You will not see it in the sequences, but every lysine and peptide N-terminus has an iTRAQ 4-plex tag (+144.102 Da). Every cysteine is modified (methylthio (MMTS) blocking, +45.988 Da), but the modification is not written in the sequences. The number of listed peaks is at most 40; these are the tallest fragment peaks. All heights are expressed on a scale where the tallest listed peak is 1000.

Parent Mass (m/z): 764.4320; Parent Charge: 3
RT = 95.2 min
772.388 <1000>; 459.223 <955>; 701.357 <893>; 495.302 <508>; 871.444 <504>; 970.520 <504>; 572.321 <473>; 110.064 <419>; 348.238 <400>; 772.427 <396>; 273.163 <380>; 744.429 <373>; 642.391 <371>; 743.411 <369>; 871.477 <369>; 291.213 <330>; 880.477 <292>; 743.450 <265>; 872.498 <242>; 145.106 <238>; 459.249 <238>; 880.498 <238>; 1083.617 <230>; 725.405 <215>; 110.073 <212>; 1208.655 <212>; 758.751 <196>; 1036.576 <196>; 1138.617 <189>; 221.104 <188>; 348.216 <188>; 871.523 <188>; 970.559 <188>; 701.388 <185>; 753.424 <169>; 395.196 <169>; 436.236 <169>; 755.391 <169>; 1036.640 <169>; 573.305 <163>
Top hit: QGEIEAVVIATGVHTFFGK (0.50); else QGELEAVVIATGVHTFFGK (0.45)
Assigned peaks for the first candidate: 772.388: b6; 459.223: b3; 701.357: b5; 495.302: y3; 970.520: b8; 572.321: b4; 348.238: y2; 273.163: b1; 743.411: y5; 871.477: b7; 291.213: y1; 880.477: y6; 1083.617: b9; 725.405: y5-H2O; 110.073: H immonium; 1208.655: y10; 758.751: precursor-NH3^3; 1036.576: y8

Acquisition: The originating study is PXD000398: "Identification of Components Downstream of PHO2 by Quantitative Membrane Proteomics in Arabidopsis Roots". The sample under study is from Arabidopsis thaliana. Root membrane proteins were digested with trypsin, labelled with iTRAQ 4-plex and fractionated by SCX. LC-MS/MS ran on a Waters Q-TOF Premier (replicate 1) or an AB SCIEX TripleTOF 5600 (replicates 2 and 3). The digestion used trypsin. Data acquired on TripleTOF 5600.